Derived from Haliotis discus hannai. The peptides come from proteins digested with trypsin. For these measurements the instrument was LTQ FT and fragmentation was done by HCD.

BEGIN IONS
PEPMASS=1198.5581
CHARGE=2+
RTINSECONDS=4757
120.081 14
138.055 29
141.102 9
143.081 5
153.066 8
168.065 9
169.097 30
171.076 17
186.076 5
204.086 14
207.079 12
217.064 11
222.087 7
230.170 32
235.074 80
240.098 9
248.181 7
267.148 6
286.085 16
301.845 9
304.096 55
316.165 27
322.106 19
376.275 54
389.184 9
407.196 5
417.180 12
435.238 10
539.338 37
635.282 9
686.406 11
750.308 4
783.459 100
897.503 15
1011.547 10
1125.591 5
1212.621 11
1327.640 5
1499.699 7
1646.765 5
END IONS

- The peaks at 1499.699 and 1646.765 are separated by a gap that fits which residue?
  Gap 147.066: phenylalanine (F), residue mass 147.068.

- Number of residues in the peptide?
  19 residues.

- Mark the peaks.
  376.28 y1, 539.34 y2, 686.41 y3, 783.46 y4, 897.50 y5, 1011.55 y6, 1125.59 y7, 1212.62 y8, 1327.64 y9, 1499.70 y11, 1646.77 y12, 235.07 b2, 322.11 b3, 171.08 b2-CH4SO, 217.06 b2-H2O, 304.10 b3-H2O, 417.18 b4-H2O, 207.08 a2, 141.10 int. PA-CO, 169.10 int. PA, 316.17 int. PAF, 635.28 int. PAFFGD, 120.08 immonium F, 230.17 tag ion

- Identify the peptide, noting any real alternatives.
  M[Oxidation]SSIPAFFGDDSNNNPFYK[TMT6plex] (confidence 0.99)

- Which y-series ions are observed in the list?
  y1, y2, y3, y4, y5, y6, y7, y8, y9, y11 and y12.

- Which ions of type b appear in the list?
  b2 and b3.

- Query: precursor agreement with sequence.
  The theoretical value, m/z 1198.5570, yields a relative error of +1.0 ppm.